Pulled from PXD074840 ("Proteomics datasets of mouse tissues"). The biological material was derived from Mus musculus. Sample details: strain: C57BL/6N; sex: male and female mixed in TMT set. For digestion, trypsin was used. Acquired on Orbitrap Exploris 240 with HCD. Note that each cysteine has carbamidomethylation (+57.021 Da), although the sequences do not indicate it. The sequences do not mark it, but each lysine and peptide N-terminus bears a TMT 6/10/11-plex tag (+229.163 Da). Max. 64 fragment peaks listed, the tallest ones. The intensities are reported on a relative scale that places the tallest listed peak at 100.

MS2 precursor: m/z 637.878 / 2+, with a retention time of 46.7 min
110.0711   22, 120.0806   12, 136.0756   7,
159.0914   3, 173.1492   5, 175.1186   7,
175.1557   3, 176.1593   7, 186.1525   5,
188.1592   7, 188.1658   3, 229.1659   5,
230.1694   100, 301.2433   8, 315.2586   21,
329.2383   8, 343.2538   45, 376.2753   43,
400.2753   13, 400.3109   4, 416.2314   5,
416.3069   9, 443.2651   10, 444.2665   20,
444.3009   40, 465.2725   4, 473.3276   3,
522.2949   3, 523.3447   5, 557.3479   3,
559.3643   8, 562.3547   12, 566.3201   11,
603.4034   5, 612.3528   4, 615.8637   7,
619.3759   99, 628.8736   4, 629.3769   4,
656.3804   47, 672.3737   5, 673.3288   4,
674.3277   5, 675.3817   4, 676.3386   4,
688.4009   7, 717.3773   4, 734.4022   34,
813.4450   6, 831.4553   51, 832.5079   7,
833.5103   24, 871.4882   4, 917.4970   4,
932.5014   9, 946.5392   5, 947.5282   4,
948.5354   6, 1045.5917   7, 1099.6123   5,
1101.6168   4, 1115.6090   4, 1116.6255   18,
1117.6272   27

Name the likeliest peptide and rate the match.
LTPN[Deamidated]GWK (prob. 0.99)

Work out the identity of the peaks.
imm. W at 159.0914, whole tag at 230.1694, a1+ at 315.2586, b1+ at 343.2538, y1+ at 376.2753, y5++ at 416.2314, a2+ at 416.3069, b2+ at 444.3009, b3-H2O+ at 523.3447, y2+ at 562.3547, y3+ at 619.3759, prec-H2O++ at 628.8736, prec-H2O++ 13C at 629.3769, b4+ at 656.3804, y4-NH3+ at 717.3773, y4+ at 734.4022, y5+ at 831.4553, y6+ at 932.5014

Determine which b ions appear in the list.
b1, b2 and b4.